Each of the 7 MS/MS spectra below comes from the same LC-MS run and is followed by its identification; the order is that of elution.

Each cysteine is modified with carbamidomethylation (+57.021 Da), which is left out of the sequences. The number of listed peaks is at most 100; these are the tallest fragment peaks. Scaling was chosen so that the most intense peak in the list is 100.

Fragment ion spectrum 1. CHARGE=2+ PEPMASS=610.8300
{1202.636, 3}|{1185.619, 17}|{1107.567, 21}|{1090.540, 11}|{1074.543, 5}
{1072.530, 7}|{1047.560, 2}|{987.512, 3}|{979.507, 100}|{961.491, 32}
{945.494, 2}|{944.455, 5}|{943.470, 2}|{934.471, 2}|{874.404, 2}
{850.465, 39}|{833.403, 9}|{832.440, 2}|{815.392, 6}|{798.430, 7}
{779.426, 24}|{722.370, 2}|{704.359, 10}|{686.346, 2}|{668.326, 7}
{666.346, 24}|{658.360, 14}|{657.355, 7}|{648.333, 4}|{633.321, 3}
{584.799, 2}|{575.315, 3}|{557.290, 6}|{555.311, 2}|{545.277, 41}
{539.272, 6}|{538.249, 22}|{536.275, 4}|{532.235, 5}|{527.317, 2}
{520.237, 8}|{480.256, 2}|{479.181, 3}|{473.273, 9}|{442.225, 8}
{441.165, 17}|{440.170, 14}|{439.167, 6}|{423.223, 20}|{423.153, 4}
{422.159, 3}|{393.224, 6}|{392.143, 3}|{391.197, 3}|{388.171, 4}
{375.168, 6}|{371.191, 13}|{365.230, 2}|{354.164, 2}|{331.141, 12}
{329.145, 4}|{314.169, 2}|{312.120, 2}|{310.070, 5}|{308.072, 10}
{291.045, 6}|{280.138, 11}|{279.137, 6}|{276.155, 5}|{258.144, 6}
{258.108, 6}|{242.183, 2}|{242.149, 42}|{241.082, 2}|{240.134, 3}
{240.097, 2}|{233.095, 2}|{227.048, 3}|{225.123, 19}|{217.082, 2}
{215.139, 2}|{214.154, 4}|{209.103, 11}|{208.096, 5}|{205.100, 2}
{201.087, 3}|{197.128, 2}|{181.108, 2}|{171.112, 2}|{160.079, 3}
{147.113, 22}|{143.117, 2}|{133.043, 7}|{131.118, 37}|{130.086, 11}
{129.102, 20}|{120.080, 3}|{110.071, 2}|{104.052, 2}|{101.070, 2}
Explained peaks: y8 = 979.507, b2 = 242.149, y9-H2O^2+ = 545.277, y7 = 850.465, y8-H2O = 961.491, y6 = 779.426, y5 = 666.346, y4 = 538.249, y1 = 147.113, y9 = 1107.567, y3 = 423.223, y1-H2O = 129.102, b2-NH3 = 225.123, b3 = 371.191, y9-NH3 = 1090.540, y1-NH3 = 130.086, y4-H2O = 520.237, b4 = 442.225, b7 = 798.430, QE internal = 258.108, y2-H2O = 258.144, b9 = 1074.543, y2 = 276.155, y5-H2O = 648.333, a2 = 214.154, QEA internal = 329.145, immonium F = 120.080, KDF internal = 391.197, DFE internal = 392.143, EA internal = 201.087, b8 = 945.494, b3-NH3 = 354.164, b5 = 555.311, LK internal = 242.183, immonium Q = 101.070, QE-H2O internal = 240.097, EAL internal = 314.169, a5 = 527.317
Ranked matches:
  LQEALKDFEK	99%
Formula: C55H89N13O18; Theoretical neutral mass: 1219.6449 Da; Error: +0.5 ppm; Cleavages seen: 9 of 9

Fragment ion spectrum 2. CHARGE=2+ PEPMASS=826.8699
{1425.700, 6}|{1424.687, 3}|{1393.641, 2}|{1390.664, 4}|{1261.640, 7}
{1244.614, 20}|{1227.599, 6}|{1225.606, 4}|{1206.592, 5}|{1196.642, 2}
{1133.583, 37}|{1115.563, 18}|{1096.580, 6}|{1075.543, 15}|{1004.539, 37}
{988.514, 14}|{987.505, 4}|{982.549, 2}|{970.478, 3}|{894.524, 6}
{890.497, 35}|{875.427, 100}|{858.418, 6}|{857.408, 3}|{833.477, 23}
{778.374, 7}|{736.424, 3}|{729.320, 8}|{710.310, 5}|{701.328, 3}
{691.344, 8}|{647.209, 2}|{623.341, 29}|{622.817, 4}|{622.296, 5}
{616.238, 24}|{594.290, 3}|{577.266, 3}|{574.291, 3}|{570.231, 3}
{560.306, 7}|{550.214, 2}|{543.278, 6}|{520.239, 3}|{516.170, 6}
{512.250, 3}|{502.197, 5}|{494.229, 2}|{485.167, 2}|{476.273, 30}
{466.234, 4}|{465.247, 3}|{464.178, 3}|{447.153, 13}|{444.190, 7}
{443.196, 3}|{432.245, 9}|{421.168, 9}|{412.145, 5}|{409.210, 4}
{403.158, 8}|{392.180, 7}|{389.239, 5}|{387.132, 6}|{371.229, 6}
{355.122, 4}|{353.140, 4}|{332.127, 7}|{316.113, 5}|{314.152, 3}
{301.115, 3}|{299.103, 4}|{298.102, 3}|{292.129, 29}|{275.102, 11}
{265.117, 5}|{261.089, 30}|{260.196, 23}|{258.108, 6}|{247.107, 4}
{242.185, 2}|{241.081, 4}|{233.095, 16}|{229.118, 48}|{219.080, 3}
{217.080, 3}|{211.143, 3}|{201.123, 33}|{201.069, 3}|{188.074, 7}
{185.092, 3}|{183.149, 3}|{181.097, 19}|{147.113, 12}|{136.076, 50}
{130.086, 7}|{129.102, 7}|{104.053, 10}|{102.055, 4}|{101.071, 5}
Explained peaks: y8 = 875.427, b2 = 261.089, PSMQGD internal = 616.238, y2 = 260.196, a2 = 233.095, y10 = 1075.543, y9 = 988.514, b4 = 447.153, y1 = 147.113, immonium M = 104.053, y4 = 432.245, y6 = 691.344, PSMQ internal = 444.190, y7 = 778.374, b3 = 332.127, y1-H2O = 129.102, y5 = 560.306, y1-NH3 = 130.086, y5-NH3 = 543.278, EAD internal = 316.113, immonium Q = 101.071, y11 = 1206.592, immonium E = 102.055, QGD internal = 301.115, EAD-H2O internal = 298.102, y2-H2O = 242.185, b6-H2O = 647.209
Ranked matches:
  MEADMSIPSMQGDLK	99%
Formula: C67H113N17O25S3; Theoretical neutral mass: 1651.7256 Da; Error: -0.2 ppm; Cleavages seen: 12 of 14

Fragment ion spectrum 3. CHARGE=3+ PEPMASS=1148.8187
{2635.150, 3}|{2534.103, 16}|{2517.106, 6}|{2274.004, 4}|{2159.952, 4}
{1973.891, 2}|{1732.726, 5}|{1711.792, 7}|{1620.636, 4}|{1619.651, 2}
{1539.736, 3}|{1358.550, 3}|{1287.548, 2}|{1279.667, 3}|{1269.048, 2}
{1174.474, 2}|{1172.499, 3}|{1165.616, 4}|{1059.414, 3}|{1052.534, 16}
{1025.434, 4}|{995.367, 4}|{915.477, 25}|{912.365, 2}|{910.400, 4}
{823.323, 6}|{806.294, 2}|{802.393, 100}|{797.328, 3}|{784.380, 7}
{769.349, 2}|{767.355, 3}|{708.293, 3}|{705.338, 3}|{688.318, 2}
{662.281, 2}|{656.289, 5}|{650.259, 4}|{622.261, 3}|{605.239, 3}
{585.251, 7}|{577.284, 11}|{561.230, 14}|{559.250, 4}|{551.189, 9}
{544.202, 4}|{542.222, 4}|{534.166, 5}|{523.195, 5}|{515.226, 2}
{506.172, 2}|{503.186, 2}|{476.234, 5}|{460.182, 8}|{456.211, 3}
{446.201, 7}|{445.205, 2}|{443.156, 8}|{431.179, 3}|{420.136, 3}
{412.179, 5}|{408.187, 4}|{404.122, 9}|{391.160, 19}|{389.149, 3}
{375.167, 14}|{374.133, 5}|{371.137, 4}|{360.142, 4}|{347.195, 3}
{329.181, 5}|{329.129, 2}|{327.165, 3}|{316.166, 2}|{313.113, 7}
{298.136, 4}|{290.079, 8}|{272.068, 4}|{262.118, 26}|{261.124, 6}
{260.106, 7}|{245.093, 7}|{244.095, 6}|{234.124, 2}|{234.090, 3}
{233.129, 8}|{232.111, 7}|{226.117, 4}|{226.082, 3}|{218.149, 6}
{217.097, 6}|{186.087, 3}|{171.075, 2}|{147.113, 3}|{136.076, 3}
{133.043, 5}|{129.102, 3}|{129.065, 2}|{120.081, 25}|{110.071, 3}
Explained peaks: y7 = 802.393, b2 = 262.118, y8 = 915.477, immonium F = 120.081, b3 = 391.160, y22 = 2534.103, y9 = 1052.534, PYN internal = 375.167, PYNAD internal = 561.230, y5 = 577.284, b4 = 551.189, NEC internal = 404.122, PY-CO internal = 233.129, EC internal = 290.079, y7-H2O = 784.380, PYNA internal = 446.201, PQTEE internal = 585.251, b2-NH3 = 245.093, CV internal = 260.106, y15 = 1711.792, CV-CO internal = 232.111, NE internal = 244.095, PY internal = 261.124, y22-NH3 = 2517.106, y2 = 218.149, y3-H2O = 329.181, a4 = 523.195, PQTEEA internal = 656.289, b3-NH3 = 374.133, immonium C(cam) = 133.043, y4 = 476.234, b4-NH3 = 534.166, PQ internal = 226.117, y20 = 2274.004, b5 = 650.259, y10 = 1165.616, ECV-H2O internal = 371.137, EC-H2O internal = 272.068, y19 = 2159.952, TEE internal = 360.142, CVC internal = 420.136, ECV internal = 389.149, y1 = 147.113, immonium H = 110.071, a5 = 622.261, y13 = 1539.736, y1-H2O = 129.102, PQT internal = 327.165, PQTE internal = 456.211, NE-H2O internal = 226.082, TEEA internal = 431.179, y3 = 347.195, y6 = 705.338, y11 = 1279.667, PYNADF internal = 708.293, NA internal = 186.087, immonium Y = 136.076, y23 = 2635.150, y6-NH3 = 688.318, a2 = 234.124, y17 = 1973.891
Ranked matches:
  FNECVCTPYNADFDGDEMNLHLPQTEEAK	99%
Formula: C146H214N38O53S3; Theoretical neutral mass: 3443.4381 Da; Error: -1.1 ppm; Cleavages seen: 22 of 28

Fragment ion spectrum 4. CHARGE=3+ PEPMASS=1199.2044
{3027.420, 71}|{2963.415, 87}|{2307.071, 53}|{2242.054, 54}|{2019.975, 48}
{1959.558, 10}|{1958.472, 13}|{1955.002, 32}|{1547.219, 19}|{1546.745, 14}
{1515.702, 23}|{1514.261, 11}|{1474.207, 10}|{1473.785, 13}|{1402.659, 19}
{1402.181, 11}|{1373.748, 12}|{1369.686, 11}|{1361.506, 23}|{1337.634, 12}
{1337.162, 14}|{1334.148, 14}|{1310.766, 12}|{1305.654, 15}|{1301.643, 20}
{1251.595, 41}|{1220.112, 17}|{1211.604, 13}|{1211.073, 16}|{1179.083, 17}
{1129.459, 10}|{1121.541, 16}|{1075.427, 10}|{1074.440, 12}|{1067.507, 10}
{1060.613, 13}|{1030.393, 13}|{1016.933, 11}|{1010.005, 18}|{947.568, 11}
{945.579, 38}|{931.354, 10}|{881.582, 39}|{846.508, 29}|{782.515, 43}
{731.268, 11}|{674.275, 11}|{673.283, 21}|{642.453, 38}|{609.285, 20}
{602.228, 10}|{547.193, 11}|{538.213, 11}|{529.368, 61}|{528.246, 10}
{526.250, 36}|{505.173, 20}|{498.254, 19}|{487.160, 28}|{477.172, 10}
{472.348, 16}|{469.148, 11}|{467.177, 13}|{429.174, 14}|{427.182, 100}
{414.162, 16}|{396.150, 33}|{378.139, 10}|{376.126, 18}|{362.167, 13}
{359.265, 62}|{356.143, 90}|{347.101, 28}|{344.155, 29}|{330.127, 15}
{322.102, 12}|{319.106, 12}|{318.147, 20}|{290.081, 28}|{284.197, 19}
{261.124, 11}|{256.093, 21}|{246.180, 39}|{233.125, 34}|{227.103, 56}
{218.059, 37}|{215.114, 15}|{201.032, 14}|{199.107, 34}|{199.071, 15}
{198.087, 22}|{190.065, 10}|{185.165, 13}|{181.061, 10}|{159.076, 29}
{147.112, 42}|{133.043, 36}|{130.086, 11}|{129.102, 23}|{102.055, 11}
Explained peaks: PEEA internal = 427.182, EPE internal = 356.143, y29-CH4SO = 3027.420, y3 = 359.265, y5 = 529.368, y8-CH4SO = 782.515, y1 = 147.112, y2 = 246.180, y9-CH4SO = 881.582, y9 = 945.579, y6 = 642.453, immonium C(cam) = 133.043, PEEAV internal = 526.250, y19-CH4SO = 1955.002, b2 = 159.076, y8 = 846.508, GCE internal = 347.101, b5-H2O = 487.160, y1-H2O = 129.102, b3-H2O = 198.087, PEEAVM[+15.9949] internal = 673.283, b5 = 505.173, AVM[+15.9949] internal = 318.147, LGI internal = 284.197, y19^2+ = 1010.005, b4 = 376.126, y4 = 472.348, EEA internal = 330.127, y10 = 1060.613, TGC internal = 319.106, y14 = 1373.748, immonium E = 102.055, b7 = 731.268, DDCR internal = 547.193, y1-NH3 = 130.086, b6 = 602.228, b9 = 931.354, a5 = 477.172, y20^2+ = 1067.507
Ranked matches:
  GTGCEPEEAVM[+15.9949]IGDDCRDDVGGAQDVGM[+15.9949]LGILVK	99%
Formula: C145H239N41O57S4; Theoretical neutral mass: 3594.5946 Da; Error: -0.9 ppm; Cleavages seen: 18 of 33

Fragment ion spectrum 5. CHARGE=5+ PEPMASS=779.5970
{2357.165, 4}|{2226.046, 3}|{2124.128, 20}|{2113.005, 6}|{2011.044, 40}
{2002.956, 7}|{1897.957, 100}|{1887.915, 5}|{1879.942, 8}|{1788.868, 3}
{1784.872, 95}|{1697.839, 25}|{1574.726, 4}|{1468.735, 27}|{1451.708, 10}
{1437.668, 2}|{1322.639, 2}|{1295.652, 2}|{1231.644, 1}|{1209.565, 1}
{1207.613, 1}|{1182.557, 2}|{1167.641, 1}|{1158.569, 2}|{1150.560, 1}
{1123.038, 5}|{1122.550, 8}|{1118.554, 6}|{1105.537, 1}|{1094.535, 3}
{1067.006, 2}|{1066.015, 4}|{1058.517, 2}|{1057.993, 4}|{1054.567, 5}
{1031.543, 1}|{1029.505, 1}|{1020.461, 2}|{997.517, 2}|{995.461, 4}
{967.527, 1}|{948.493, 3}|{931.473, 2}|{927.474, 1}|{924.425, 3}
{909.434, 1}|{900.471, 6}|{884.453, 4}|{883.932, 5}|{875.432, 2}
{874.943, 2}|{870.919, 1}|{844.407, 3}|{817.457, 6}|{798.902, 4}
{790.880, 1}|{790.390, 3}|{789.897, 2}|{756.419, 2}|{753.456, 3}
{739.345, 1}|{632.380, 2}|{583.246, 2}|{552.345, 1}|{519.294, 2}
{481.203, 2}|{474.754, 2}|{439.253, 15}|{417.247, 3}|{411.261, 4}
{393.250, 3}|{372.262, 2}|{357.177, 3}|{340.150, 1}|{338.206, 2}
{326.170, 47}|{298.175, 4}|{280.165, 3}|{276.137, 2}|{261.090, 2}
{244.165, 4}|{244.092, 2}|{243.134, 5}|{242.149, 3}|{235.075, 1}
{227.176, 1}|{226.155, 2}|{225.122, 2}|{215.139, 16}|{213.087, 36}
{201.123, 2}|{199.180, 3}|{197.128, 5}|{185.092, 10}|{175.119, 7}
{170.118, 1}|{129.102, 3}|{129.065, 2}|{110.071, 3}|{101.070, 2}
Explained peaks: a2 = 215.139, y7 = 817.457, b2 = 243.134, y2 = 244.165, immonium H = 110.071, y8 = 948.493, y7-CH4SO = 753.456, y1-H2O = 129.102, y8^2+ = 474.754, immonium Q = 101.070, b3-H2O = 338.206, y5 = 632.380, y10 = 1182.557, b2-H2O = 225.122, y3 = 372.262, y8-NH3 = 931.473, y2-H2O = 226.155, y11 = 1295.652, y4 = 519.294, b9-H2O = 1031.543, y11-CH4SO = 1231.644
Ranked matches:
  EIIQDVTLHDLDVANARPQGGQDILSM[+15.9949]MGQLM[+15.9949]KPK	90%
Formula: C165H277N47O55S3; Theoretical neutral mass: 3892.9485 Da; Error: +0.0 ppm; Cleavages seen: 9 of 34

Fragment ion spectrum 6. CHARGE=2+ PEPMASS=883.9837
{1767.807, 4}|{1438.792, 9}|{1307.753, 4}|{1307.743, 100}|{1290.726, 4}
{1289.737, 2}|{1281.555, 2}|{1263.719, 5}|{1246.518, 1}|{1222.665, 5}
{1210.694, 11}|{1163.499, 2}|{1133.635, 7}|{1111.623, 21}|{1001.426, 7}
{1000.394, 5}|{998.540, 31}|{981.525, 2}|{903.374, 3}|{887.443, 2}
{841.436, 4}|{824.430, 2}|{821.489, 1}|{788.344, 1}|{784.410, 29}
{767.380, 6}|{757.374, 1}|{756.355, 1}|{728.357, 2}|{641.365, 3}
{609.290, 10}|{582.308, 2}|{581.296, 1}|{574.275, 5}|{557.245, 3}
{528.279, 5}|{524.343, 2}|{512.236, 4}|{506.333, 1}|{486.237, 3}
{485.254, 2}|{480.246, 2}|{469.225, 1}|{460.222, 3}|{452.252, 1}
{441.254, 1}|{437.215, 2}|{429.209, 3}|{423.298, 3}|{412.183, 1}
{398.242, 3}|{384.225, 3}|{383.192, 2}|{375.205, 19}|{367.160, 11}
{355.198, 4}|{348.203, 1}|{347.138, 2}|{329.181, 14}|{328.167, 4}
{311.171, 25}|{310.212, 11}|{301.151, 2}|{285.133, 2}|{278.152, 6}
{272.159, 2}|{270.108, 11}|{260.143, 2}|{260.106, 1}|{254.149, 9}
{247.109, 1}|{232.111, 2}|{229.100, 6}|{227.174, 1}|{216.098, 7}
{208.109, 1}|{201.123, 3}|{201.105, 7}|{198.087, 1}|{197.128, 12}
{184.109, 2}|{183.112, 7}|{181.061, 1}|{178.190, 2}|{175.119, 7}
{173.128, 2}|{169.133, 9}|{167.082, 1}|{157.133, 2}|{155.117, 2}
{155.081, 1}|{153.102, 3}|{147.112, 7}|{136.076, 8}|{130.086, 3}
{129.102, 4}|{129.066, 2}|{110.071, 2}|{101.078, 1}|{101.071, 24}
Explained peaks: y11 = 1307.743, y8 = 998.540, y6 = 784.410, b3-H2O = 311.171, immonium Q = 101.071, y9 = 1111.623, b3 = 329.181, PV internal = 197.128, PVI internal = 310.212, y10 = 1210.694, y12 = 1438.792, PV-CO internal = 169.133, y1 = 175.119, MP-CO internal = 201.105, SQ internal = 216.098, b2-H2O = 183.112, y6-NH3 = 767.380, MP internal = 229.100, y4 = 574.275, MPV internal = 328.167, y11-NH3 = 1290.726, PVIL internal = 423.298, b4 = 460.222, y4-NH3 = 557.245, b2 = 201.123, y3 = 437.215, PVILT internal = 524.343, SQM internal = 347.138, immonium H = 110.071, a2 = 173.128, QM-CO internal = 232.111, y11-H2O = 1289.737, HF internal = 285.133, QM internal = 260.106, IL internal = 227.174, PLH internal = 348.203, SQ-H2O internal = 198.087, MPVI internal = 441.254
Ranked matches:
  ISQMPVILTPLHFDR	99%
Formula: C81H131N21O21S; Theoretical neutral mass: 1765.9549 Da; Error: -1.2 ppm; Cleavages seen: 10 of 14

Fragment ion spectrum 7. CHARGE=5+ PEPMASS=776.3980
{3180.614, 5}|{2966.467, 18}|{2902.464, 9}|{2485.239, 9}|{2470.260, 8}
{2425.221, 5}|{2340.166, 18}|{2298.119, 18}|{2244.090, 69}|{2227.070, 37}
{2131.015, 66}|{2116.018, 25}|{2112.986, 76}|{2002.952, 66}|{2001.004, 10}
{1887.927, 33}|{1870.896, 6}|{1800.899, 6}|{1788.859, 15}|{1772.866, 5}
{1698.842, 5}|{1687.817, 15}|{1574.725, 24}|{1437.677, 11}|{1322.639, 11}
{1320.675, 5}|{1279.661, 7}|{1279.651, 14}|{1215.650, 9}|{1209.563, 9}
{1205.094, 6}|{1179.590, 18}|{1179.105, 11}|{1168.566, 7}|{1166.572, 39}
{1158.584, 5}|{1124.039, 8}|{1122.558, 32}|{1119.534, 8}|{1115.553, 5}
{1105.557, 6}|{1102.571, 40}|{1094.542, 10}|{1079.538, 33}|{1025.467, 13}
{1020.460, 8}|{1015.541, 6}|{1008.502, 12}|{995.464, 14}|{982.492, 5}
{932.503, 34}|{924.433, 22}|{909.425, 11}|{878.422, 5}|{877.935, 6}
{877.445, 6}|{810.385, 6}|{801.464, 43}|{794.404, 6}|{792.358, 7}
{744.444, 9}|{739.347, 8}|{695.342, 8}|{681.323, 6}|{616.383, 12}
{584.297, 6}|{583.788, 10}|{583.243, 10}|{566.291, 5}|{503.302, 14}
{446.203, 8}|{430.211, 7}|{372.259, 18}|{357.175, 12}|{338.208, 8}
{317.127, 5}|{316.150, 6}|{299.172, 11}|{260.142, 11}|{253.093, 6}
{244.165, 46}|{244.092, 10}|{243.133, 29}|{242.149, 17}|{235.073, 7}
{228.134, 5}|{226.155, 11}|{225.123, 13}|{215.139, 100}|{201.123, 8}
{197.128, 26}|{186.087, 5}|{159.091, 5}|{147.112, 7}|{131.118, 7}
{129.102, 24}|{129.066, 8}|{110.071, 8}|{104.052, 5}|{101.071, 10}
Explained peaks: a2 = 215.139, y2 = 244.165, y7 = 801.464, y10-CH4SO = 1102.571, y10 = 1166.572, y8 = 932.503, y9 = 1079.538, b2 = 243.133, y1-H2O = 129.102, y27 = 2966.467, y21-H2O = 2298.119, y3 = 372.259, y4 = 503.302, b2-H2O = 225.123, y5 = 616.383, IQD internal = 357.175, y2-H2O = 226.155, GQL internal = 299.172, y10^2+ = 583.788, immonium Q = 101.071, PQGGQD internal = 583.243, y11-CH4SO = 1215.650, y6 = 744.444, y27-CH4SO = 2902.464, immonium H = 110.071, b3-H2O = 338.208, y11 = 1279.661, y1 = 147.112, MGQL internal = 430.211, y9-CH4SO = 1015.541, DVT internal = 316.150, y21^2+ = 1158.584, y29 = 3180.614, immonium M = 104.052, MGQ internal = 317.127
Ranked matches:
  EIIQDVTLHDLDVANARPQGGQDILSM[+15.9949]MGQLMKPK	85%
Formula: C165H277N47O54S3; Theoretical neutral mass: 3876.9536 Da; Error: +0.0 ppm; Cleavages seen: 15 of 34

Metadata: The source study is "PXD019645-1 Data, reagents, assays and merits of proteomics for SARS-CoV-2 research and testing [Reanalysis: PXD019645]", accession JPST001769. The enzyme used for digestion was trypsin. Data acquired on Orbitrap Fusion Lumos.